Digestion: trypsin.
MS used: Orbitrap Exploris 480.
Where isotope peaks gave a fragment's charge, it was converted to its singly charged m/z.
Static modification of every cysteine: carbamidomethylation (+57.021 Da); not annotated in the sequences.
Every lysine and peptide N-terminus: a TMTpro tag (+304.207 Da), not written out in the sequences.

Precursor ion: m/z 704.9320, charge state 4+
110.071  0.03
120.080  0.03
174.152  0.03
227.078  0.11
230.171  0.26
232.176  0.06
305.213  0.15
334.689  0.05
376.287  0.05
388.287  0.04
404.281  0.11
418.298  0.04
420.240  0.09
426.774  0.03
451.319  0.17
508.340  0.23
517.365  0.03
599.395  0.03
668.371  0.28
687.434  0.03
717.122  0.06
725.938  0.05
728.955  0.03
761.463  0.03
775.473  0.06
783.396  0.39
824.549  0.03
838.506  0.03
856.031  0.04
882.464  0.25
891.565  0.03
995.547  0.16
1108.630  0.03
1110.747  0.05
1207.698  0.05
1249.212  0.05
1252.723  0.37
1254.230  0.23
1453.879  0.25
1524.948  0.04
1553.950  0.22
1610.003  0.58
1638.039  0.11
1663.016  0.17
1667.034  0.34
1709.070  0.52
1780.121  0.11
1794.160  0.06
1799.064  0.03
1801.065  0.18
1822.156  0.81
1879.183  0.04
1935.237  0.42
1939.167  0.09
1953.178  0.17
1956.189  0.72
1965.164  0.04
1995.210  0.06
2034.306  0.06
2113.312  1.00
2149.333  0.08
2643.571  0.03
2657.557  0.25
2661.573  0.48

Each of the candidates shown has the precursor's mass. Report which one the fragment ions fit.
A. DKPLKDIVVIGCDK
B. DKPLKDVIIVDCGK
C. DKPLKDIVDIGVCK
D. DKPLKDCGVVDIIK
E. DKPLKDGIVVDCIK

Final answer: B, DKPLKDVIIVDCGK.

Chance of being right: 99%
Ion assignments: whole tag (305.213), y3^2 (334.689), b1 (420.240), b2^2 (426.774), y1 (451.319), y2 (508.340), y3 (668.371), b11^3 (717.122), y4 (783.396), a2 (824.549), y5 (882.464), y6 (995.547), y7 (1108.630), y8 (1207.698), b6 (1610.003), b7 (1709.070), a8 (1794.160), b8 (1822.156), b9 (1935.237), y12 (1965.164), b10 (2034.306), b11 (2149.333)